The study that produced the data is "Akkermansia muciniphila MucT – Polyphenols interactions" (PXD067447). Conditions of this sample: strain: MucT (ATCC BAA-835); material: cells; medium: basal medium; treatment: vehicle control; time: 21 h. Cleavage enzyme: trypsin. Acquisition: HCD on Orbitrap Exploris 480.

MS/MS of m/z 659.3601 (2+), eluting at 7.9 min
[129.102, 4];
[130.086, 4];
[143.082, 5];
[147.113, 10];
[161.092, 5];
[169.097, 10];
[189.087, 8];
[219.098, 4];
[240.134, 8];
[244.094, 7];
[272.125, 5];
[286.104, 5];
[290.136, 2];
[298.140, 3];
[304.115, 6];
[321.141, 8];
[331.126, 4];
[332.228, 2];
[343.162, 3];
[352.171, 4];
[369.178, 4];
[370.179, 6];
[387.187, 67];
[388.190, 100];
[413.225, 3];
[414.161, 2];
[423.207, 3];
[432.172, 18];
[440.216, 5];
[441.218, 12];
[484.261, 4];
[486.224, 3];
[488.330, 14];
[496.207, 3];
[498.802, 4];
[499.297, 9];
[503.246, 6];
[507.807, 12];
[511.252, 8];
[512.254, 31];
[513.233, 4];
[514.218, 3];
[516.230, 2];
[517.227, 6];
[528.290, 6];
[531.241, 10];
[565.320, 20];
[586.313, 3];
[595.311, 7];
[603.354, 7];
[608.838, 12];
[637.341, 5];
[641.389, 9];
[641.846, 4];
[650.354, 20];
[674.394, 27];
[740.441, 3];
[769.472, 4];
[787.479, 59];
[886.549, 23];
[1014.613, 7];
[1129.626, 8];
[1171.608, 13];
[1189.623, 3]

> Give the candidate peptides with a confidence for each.
TSDQVLADRGKK
Chance of being right: 0.99

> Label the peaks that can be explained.
y1-18 = 129.10, y1-17 = 130.09, y1 = 147.11, a2 = 161.09, b2 = 189.09, int. DQ = 244.09, b3-18 = 286.10, b3 = 304.12, int. SDQ = 331.13, y3 = 332.23, int. DQV = 343.16, b4-18 = 414.16, b4 = 432.17, y4 = 488.33, y9-18^2 = 498.80, y9-17^2 = 499.30, a5 = 503.25, y9^2 = 507.81, b5-18 = 513.23, b5-17 = 514.22, b5 = 531.24, y10^2 = 565.32, b11^2 = 586.31, y5 = 603.35, y11^2 = 608.84, parent-18^2 = 650.35, y6 = 674.39, y7-18 = 769.47, y7 = 787.48, y8 = 886.55, y9 = 1014.61, y10 = 1129.63, b11 = 1171.61

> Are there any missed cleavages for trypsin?
No cut occurred after R9 and K11, so the count is 2.

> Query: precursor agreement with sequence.
Since the calculated m/z is 659.3597, the error works out to +0.6 ppm.